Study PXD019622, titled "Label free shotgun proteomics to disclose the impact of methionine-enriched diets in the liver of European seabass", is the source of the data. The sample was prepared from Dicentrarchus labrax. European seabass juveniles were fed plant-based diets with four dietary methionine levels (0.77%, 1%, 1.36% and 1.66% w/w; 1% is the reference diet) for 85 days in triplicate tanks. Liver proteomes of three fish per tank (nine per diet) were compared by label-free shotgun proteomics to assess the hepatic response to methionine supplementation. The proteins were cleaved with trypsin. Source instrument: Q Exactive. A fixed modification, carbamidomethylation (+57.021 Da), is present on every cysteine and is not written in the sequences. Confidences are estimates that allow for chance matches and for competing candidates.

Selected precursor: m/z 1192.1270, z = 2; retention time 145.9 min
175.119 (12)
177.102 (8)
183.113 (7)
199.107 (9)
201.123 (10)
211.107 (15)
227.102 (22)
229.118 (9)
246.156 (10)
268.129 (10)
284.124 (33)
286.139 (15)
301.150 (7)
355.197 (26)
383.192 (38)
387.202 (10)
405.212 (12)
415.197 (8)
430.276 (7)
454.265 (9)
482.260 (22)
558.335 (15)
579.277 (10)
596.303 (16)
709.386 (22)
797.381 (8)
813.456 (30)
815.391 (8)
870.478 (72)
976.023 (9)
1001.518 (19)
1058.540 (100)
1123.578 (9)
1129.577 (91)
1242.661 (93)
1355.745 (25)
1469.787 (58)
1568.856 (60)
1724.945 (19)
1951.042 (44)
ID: EVGFPEGVVNILAGMGPSAGAAIAR
Confidence in the match: secure, 99%
Mods: none; Precursor mass error: +1.2 ppm; Share of listed intensity explained: 89%; Cleavages seen: 17 of 24; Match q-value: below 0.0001; Protein: aldehyde dehydrogenase (NAD(+)) (LOC127367446, A0A8C4I7D7); Order not shown by the fragments: E1-V2, P5-E6, G7-V8, P17-A19, G20-A21, A22-I23
Fragment assignments: 175.119 [y1] | 246.156 [y2] | 430.276 [y4] | 558.335 [y6] | 813.456 [y9] | 870.478 [y10] | 1001.518 [y11] | 1058.540 [y12] | 1129.577 [y13] | 1242.661 [y14] | 1355.745 [y15] | 1469.787 [y16] | 1568.856 [y17] | 1724.945 [y19] | 1951.042 [y21] | 976.023 [y21^2] | 229.118 [b2] | 286.139 [b3] | 815.391 [b8] | 211.107 [b2-18] | 268.129 [b3-18] | 415.197 [b4-18] | 797.381 [b8-18] | 1123.578 [b11-18] | 201.123 [a2] | 199.107 [int(PE-28)] | 227.102 [int(PE)] | 284.124 [int(PEG)] | 383.192 [int(PEGV)] | 482.260 [int(PEGVV)] | 596.303 [int(PEGVVN)]